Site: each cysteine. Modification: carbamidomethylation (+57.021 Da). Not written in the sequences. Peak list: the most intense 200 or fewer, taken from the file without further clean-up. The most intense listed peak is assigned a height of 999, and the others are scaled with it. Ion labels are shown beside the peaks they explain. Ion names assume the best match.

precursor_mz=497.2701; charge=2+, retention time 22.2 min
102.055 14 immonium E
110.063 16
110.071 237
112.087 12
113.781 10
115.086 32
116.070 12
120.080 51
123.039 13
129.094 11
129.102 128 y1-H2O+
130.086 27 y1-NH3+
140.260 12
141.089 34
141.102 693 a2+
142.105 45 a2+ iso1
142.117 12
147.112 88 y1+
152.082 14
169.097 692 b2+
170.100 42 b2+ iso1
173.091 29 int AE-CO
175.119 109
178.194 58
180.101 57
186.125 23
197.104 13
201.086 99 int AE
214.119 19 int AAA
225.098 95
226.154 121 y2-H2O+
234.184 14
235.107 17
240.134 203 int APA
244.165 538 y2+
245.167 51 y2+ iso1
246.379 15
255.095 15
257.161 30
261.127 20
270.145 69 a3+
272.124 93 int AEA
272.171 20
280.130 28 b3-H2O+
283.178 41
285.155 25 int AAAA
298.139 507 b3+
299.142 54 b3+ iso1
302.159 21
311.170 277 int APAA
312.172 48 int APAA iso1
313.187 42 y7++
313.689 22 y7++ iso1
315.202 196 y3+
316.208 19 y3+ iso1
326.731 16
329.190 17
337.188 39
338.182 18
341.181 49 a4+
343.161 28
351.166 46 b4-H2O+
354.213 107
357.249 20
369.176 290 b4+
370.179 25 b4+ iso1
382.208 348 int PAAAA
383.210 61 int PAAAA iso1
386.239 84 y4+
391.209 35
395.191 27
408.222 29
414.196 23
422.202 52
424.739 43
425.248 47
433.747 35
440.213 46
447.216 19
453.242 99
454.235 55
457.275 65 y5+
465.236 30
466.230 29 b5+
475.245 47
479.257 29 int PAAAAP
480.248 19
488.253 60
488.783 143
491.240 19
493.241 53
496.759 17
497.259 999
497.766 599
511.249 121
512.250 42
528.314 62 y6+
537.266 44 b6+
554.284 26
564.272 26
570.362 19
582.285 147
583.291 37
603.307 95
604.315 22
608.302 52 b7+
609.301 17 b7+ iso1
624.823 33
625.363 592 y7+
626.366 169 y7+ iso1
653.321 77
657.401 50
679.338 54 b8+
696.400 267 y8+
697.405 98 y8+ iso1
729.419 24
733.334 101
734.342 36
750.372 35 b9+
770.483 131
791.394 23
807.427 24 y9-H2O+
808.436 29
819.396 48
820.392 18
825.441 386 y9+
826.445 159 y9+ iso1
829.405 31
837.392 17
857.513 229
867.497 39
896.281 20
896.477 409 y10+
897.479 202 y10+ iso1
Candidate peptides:
  PAEAPAAAAPK | 99%
Chemical formula: C44H72N12O14
Precursor mass error: -3.5 ppm
Matched intensity: 60%
Backbone bonds with an ion: 10 of 10
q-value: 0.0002
Taxon: Homo sapiens

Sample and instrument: Source species: Homo sapiens. Recorded for this sample: material: retinal pigment epithelium, organelle-enriched fraction; clinical group: early AMD (Minnesota Grading System stage 2). The digesting enzyme was trypsin. The instrument in this experiment was Orbitrap Fusion Lumos.